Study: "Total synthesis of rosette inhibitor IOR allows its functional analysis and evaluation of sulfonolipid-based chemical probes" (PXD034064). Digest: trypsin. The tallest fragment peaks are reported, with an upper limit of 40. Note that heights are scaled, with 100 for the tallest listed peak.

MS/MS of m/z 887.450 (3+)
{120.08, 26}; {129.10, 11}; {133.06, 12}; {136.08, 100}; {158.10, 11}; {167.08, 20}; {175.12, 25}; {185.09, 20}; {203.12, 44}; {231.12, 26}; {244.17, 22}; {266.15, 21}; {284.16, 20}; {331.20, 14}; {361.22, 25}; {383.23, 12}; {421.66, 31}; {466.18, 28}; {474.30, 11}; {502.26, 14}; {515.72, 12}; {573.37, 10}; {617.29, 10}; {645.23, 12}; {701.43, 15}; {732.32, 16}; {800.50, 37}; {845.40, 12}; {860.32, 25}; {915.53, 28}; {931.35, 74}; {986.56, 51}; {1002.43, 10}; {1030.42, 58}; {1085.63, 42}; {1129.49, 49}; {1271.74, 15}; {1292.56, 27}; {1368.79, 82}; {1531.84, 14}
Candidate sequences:
1. HYDGGDASGAVVYPSVVADVQVLSVR: 0.99
Modified residues: none; Chemical formula: C117H182N32O39; Calculated mass: 2659.3242 Da; Share of listed intensity explained: 80%; Cleavages seen: 16 of 25; Protein match: Phosphoglucomutase (PTSG_07123, F2UE45); Measured neutral mass: 2659.328 Da; Order taken from the database: H1-D6, A7-G9, S15-V16, S24-V25
Peaks accounted for:
{120.08, 26} <?>; {129.10, 11} <?>; {133.06, 12} <?>; {136.08, 100} <imm(Y)>; {158.10, 11} <?>; {167.08, 20} <PS-H2O internal>; {175.12, 25} <y1>; {185.09, 20} <PS internal>; {203.12, 44} <?>; {231.12, 26} <?>; {244.17, 22} <?>; {266.15, 21} <PSV-H2O internal>; {284.16, 20} <PSV internal>; {331.20, 14} <?>; {361.22, 25} <y3>; {383.23, 12} <PSVV internal>; {421.66, 31} <b9-H2O 2+>; {466.18, 28} <b10 2+>; {474.30, 11} <y4>; {502.26, 14} <?>; {515.72, 12} <b11 2+>; {573.37, 10} <y5>; {617.29, 10} <?>; {645.23, 12} <b6>; {701.43, 15} <y6>; {732.32, 16} <?>; {800.50, 37} <y7>; {845.40, 12} <?>; {860.32, 25} <b9>; {915.53, 28} <y8>; {931.35, 74} <b10>; {986.56, 51} <y9>; {1002.43, 10} <a11>; {1030.42, 58} <b11>; {1085.63, 42} <y10>; {1129.49, 49} <b12>; {1271.74, 15} <y12>; {1292.56, 27} <b13>; {1368.79, 82} <y13>; {1531.84, 14} <y14>